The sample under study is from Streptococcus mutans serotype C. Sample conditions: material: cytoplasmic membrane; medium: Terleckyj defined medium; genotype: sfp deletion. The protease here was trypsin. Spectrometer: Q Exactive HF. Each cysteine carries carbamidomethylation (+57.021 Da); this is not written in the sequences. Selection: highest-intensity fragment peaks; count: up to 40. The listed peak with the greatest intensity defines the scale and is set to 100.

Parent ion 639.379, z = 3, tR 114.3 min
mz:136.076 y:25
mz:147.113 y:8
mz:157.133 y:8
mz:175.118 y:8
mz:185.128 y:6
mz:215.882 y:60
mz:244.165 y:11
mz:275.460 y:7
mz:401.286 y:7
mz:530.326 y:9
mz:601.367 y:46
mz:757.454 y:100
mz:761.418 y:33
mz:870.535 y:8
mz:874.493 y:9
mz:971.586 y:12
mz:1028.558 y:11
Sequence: LKGDYLAIATLGVAEIIR
Certainty: 0.99
PTMs: none
Explained intensity: 74%
Bond coverage: 9 of 17
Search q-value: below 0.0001
From protein: Branched-chain amino acid ABC transporter permease (IGS65_000430, A0AAX1K2X5)
Protein positions: 115-132
Protein's organism: Streptococcus mutans
Precursor neutral mass: 1915.115 Da
Residues whose order the peaks leave open: L1-A7, G12-V13
Fragment matches:
mz:136.076 y:25 label:immonium Y
mz:147.113 y:8 label:?
mz:157.133 y:8 label:int LA-28
mz:175.118 y:8 label:y1
mz:185.128 y:6 label:int LA
mz:215.882 y:60 label:?
mz:244.165 y:11 label:?
mz:275.460 y:7 label:?
mz:401.286 y:7 label:y3
mz:530.326 y:9 label:y4
mz:601.367 y:46 label:y5
mz:757.454 y:100 label:y7
mz:761.418 y:33 label:b7
mz:870.535 y:8 label:y8
mz:874.493 y:9 label:b8
mz:971.586 y:12 label:y9
mz:1028.558 y:11 label:?